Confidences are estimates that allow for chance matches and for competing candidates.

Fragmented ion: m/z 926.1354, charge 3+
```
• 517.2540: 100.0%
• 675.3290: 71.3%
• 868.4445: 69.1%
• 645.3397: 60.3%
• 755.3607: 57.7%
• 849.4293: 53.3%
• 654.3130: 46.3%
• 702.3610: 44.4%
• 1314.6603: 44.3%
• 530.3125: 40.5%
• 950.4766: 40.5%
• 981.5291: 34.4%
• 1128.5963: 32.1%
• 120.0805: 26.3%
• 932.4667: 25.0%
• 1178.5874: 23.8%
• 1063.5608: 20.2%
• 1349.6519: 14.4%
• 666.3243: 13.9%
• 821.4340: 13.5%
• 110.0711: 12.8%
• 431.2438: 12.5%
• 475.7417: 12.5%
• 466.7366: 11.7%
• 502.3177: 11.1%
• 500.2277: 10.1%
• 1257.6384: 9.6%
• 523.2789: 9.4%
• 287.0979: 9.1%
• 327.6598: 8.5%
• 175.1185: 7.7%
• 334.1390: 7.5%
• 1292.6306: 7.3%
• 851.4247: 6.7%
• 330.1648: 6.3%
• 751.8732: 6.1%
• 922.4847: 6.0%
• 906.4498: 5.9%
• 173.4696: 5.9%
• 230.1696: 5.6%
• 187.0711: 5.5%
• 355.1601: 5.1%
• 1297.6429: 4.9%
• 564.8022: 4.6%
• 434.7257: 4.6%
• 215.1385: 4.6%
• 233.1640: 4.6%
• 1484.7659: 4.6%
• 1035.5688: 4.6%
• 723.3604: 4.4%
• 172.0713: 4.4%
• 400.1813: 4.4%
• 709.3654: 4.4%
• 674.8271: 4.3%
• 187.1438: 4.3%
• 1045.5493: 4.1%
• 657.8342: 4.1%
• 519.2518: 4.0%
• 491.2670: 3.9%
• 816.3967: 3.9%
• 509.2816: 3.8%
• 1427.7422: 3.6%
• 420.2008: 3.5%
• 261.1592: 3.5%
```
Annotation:
m/z 110.0711: Imm-H
m/z 120.0805: Imm-F
m/z 172.0713: internal-NG
m/z 175.1185: y1
m/z 187.0711: internal-GE
m/z 187.1438: internal-TL-CO
m/z 215.1385: internal-TL
m/z 230.1696: whole tag
m/z 233.1640: internal-FI-CO
m/z 261.1592: internal-FI
m/z 287.0979: internal-DNG
m/z 327.6598: y5++
m/z 330.1648: internal-TLD
m/z 334.1390: internal-GEF
m/z 400.1813: internal-LDNG
m/z 420.2008: y3
m/z 431.2438: b3
m/z 434.7257: y7++
m/z 491.2670: y8++
m/z 500.2277: y4-NH3
m/z 502.3177: a4
m/z 517.2540: y4
m/z 530.3125: b4
m/z 564.8022: y9++
m/z 645.3397: b5
m/z 654.3130: y5
m/z 657.8342: y11++
m/z 702.3610: b6
m/z 755.3607: y6
m/z 821.4340: a7
m/z 849.4293: b7
m/z 851.4247: y7-NH3
m/z 868.4445: y7
m/z 922.4847: a8
m/z 932.4667: b8-H2O
m/z 950.4766: b8
m/z 981.5291: y8
m/z 1035.5688: a9
m/z 1045.5493: b9-H2O
m/z 1063.5608: b9
m/z 1128.5963: y9
m/z 1178.5874: b10
m/z 1257.6384: y10
m/z 1292.6306: b11
m/z 1297.6429: y11-NH3
m/z 1314.6603: y11
m/z 1349.6519: b12
m/z 1427.7422: y12
m/z 1484.7659: y13
Peptide candidates:
- (tmt)-GGSVN(deam)GFTLDNGLGEFILTHPNMR | confident
Error: -0.3 ppm | Cleavages seen: 20 of 23 | Protein match: Fructose-1,6-bisphosphatase (CTHT_0042460, G0SAJ0) | Protein positions: 189-212 | Species: Chaetomium thermophilum | Measured neutral mass: 2775.384 Da | Residues the ladder does not order: G1-S3, N22-M23

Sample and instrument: The biological material was derived from Thermochaetoides thermophila. Conditions of this sample: strain: CGMCC 3.17990; material: mycelium; medium: CCM medium; time: 3 days growth; temperature: 30, 50 and 55 °C mixed in one TMT set; fraction: 6. Proteins were digested with trypsin. Recorded with HCD fragmentation (instrument: Q Exactive Plus).